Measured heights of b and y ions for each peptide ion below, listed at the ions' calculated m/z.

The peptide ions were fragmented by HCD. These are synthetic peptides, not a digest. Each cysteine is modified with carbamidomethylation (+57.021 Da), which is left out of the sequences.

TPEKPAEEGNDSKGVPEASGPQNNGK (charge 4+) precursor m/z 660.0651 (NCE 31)
```
147.113 (5) (y1)
199.108 (22) (b2)
204.134 (8) (y2)
318.177 (9) (y3)
328.150 (14) (b3)
329.169 (100) (y6^2)
357.680 (53) (y7^2)
377.193 (6) (b7^2)
401.196 (45) (y8^2)
432.220 (28) (y4)
436.715 (8) (y9^2)
441.714 (7) (b8^2)
456.245 (19) (b4)
470.225 (5) (b9^2)
546.265 (6) (b16^3)
549.762 (39) (y11^2)
560.279 (18) (y5)
584.759 (9) (b11^2)
589.279 (12) (b17^3)
612.958 (13) (b18^3)
624.335 (4) (b6)
657.331 (87) (y6)
660.976 (23) (b20^3)
714.353 (65) (y7)
720.834 (12) (b14^2)
753.378 (11) (b7)
770.368 (65) (b15^2)
801.385 (69) (y8)
846.069 (7) (y25^3)
872.422 (26) (y9)
878.416 (13) (y18^2)
882.420 (8) (b8)
883.416 (61) (b17^2)
918.934 (33) (b18^2)
939.442 (6) (b9)
942.938 (7) (y19^2)
962.450 (11) (b19^2)
990.961 (10) (b20^2)
1001.465 (9) (y10)
1091.504 (6) (y22^2)
1098.517 (24) (y11)
1255.544 (5) (b12)
```

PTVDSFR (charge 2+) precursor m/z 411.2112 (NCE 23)
```
175.119 (10) (y1)
199.108 (46) (b2)
298.176 (3) (b3)
312.161 (2) (y5^2)
409.219 (24) (y3)
413.203 (9) (b4)
524.246 (39) (y4)
623.315 (100) (y5)
724.362 (87) (y6)
```

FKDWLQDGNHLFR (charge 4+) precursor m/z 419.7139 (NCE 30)
```
175.119 (47) (y1)
276.171 (21) (b2)
286.669 (54) (y4^2)
289.142 (6) (b4^2)
322.187 (100) (y2)
343.690 (11) (y5^2)
345.684 (4) (b5^2)
367.193 (1) (y9^3)
372.201 (56) (y6^2)
391.198 (29) (b3)
429.714 (83) (y7^2)
435.271 (93) (y3)
467.227 (2) (b7^2)
493.744 (13) (y8^2)
510.260 (6) (y12^3)
550.286 (13) (y9^2)
572.330 (46) (y4)
577.277 (38) (b4)
686.373 (9) (y5)
690.361 (6) (b5)
700.839 (2) (y11^2)
743.395 (26) (y6)
858.422 (18) (y7)
986.480 (4) (y8)
```

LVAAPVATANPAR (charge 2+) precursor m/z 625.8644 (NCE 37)
```
175.119 (5) (y1)
213.160 (55) (b2)
284.197 (46) (b3)
343.209 (8) (y3)
355.234 (3) (b4)
448.751 (6) (y9^2)
457.252 (4) (y4)
528.289 (7) (y5)
629.337 (16) (y6)
700.374 (38) (y7)
799.442 (14) (y8)
896.495 (100) (y9)
967.532 (11) (y10)
1038.569 (32) (y11)
1137.637 (1) (y12)
```

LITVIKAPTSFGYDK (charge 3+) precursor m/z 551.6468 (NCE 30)
```
147.113 (10) (y1)
227.175 (44) (b2)
262.140 (11) (y2)
315.150 (1) (y5^2)
328.223 (9) (b3)
358.666 (1) (y6^2)
425.203 (4) (y3)
427.292 (3) (b4)
457.716 (10) (y8^2)
469.308 (1) (b9^2)
482.225 (13) (y4)
493.235 (2) (y9^2)
557.282 (28) (y10^2)
613.824 (29) (y11^2)
629.293 (7) (y5)
663.359 (9) (y12^2)
713.882 (100) (y13^2)
716.325 (10) (y6)
739.508 (2) (b7)
770.424 (9) (y14^2)
817.373 (5) (y7)
914.425 (54) (y8)
985.463 (41) (y9)
1113.557 (17) (y10)
1226.642 (9) (y11)
```

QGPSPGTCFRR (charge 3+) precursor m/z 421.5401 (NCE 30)
```
175.119 (11) (y1)
186.087 (3) (b2)
319.663 (1) (y4^2)
370.187 (1) (y5^2)
398.698 (14) (y6^2)
447.224 (100) (y7^2)
490.740 (33) (y8^2)
539.267 (41) (y9^2)
544.751 (3) (b10^2)
567.777 (17) (y10^2)
796.388 (1) (y6)
893.441 (2) (y7)
```

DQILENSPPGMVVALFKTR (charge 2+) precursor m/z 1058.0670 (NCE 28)
```
175.119 (9) (y1)
244.093 (58) (b2)
276.167 (8) (y2)
357.177 (70) (b3)
404.262 (11) (y3)
470.261 (28) (b4)
551.330 (17) (y4)
599.304 (22) (b5)
609.855 (3) (y11^2)
658.381 (66) (y12^2)
664.414 (8) (y5)
701.897 (6) (y13^2)
713.346 (8) (b6)
735.451 (14) (y6)
758.919 (6) (y14^2)
800.378 (32) (b7)
823.440 (13) (y15^2)
834.520 (9) (y7)
879.982 (30) (y16^2)
897.431 (2) (b8)
933.588 (9) (y8)
936.524 (15) (y17^2)
1000.554 (14) (y18^2)
1064.629 (3) (y9)
1121.650 (3) (y10)
1218.703 (20) (y11)
1315.755 (100) (y12)
1402.787 (19) (y13)
1516.830 (10) (y14)
```

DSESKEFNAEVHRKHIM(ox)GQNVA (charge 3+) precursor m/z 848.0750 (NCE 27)
```
189.123 (13) (y2)
203.066 (19) (b2)
303.166 (5) (y3)
332.109 (20) (b3)
419.141 (23) (b4)
547.236 (13) (b5)
635.282 (12) (y6)
653.844 (7) (y11^2)
676.278 (21) (b6)
687.302 (5) (b12^2)
703.378 (31) (y12^2)
748.366 (9) (y7)
765.353 (26) (b13^2)
767.899 (7) (y13^2)
823.347 (8) (b7)
829.400 (52) (b14^2)
860.439 (24) (y15^2)
885.425 (15) (y8)
897.930 (14) (b15^2)
933.973 (49) (y16^2)
954.472 (43) (b16^2)
998.495 (100) (y17^2)
1013.520 (8) (y9)
1027.989 (18) (b17^2)
1062.542 (27) (y18^2)
1106.058 (39) (y19^2)
1120.529 (14) (b19^2)
1170.579 (11) (y20^2)
1177.551 (9) (b20^2)
```

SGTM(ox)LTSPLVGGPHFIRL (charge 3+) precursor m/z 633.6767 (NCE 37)
```
145.061 (3) (b2)
246.108 (17) (b3)
288.203 (7) (y2)
343.211 (4) (y5^2)
391.737 (8) (y6^2)
393.144 (8) (b4)
401.287 (9) (y3)
448.759 (13) (y8^2)
498.293 (23) (y9^2)
548.355 (18) (y4)
554.835 (4) (y10^2)
603.361 (44) (y11^2)
646.877 (11) (y12^2)
685.414 (3) (y5)
782.467 (18) (y6)
839.489 (19) (y7)
896.510 (100) (y8)
995.578 (49) (y9)
1108.663 (13) (y10)
1205.715 (18) (y11)
1292.747 (3) (y12)
```